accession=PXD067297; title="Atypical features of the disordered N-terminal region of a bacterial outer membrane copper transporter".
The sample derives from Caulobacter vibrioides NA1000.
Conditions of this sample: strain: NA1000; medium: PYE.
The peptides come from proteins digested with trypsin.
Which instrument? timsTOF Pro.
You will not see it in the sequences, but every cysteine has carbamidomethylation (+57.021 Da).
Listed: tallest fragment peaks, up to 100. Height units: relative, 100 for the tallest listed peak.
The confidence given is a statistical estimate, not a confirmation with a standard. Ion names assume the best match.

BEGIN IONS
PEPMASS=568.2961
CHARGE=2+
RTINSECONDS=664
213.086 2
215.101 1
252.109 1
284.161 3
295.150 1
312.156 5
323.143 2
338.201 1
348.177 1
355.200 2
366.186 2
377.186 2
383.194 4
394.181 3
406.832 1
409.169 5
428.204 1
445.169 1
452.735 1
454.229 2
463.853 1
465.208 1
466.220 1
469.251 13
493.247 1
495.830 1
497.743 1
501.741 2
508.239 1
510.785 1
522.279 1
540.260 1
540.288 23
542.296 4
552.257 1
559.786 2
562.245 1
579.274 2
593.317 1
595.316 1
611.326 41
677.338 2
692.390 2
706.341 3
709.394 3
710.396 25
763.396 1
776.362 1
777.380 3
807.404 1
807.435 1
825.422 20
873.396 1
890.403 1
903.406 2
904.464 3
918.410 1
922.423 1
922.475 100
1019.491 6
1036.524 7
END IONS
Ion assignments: y5 at 469.251, y6 +A at 540.288, y7 +A at 611.326, y8 +V at 710.396, y9 +D at 825.422, y10 +P at 922.475, y11 +N at 1036.524, y9-H2O at 807.404, y10-H2O at 904.464, y10-H2O 2+ at 452.735, y11-NH3 at 1019.491, b4-NH3 at 409.169, b5-NH3 at 508.239, b6-NH3 at 579.274, p-NH3 2+ at 559.786, PD internal at 213.086, DV internal at 215.101, GGH internal at 252.109, PDV internal at 312.156, PDVA internal at 383.194, PDVAA internal at 454.229
Leading candidate: VNPDVAAGGHAK
Chance of being right: 99%
Could also be: -
Mods: none
Molecular formula: C48H78N16O16
Monoisotopic mass: 1134.5782 Da
Precursor mass error: -0.5 ppm
Matched intensity: 80%
Cleavages seen: 7 of 11
Source protein: Diaminopimelate decarboxylase (lysA, A0A0H3C9G7)
Position in protein: 153-164
Protein's organism: Caulobacter vibrioides
Measured neutral mass: 1134.578 Da
Stretches of unproven order: G8-K12